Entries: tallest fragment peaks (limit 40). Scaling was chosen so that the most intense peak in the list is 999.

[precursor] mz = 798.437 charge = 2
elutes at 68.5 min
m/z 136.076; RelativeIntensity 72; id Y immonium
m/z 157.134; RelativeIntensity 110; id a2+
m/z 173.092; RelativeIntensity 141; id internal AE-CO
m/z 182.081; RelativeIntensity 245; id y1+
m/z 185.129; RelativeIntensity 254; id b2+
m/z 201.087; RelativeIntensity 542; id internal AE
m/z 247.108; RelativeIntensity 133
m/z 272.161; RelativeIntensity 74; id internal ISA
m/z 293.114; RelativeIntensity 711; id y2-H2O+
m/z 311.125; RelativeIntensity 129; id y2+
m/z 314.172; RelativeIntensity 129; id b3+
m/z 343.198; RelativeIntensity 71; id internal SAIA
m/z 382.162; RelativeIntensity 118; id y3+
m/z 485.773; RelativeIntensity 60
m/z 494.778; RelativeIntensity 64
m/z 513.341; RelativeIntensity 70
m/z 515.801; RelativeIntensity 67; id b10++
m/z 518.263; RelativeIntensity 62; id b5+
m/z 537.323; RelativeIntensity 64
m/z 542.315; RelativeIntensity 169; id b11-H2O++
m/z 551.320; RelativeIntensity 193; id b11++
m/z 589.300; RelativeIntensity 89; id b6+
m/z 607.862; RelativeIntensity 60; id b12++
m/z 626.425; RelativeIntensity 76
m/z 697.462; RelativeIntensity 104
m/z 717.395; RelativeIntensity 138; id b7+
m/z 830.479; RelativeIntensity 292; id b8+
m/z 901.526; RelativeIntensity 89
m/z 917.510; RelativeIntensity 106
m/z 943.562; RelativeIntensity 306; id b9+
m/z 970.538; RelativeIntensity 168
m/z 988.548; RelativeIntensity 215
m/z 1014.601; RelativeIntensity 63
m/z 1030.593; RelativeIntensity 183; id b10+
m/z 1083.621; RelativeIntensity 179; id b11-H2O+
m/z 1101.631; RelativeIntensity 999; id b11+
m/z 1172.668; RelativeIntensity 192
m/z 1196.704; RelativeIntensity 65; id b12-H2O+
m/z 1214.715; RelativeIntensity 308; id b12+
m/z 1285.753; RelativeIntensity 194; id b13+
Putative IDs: {"IAEGFAKIISAIAEY": "99%"}
Calculated mass: 1594.8607 Da | Bond coverage: 12 of 14 | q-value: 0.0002 | Source protein: Uncharacterized protein (LOC112291799, A0A2K1JIX3) | Species: Physcomitrium patens | Observed mass: 1594.859 Da | Order not fixed by the main ion series: I1-A2, G4-F5

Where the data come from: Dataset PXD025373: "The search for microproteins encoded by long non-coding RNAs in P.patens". The specimen is from Physcomitrium patens. Sample details: material: gametophore; extract: endogenous peptides. The peptides were analyzed without enzymatic digestion. MS2 spectra: HCD, acquired on Q Exactive HF.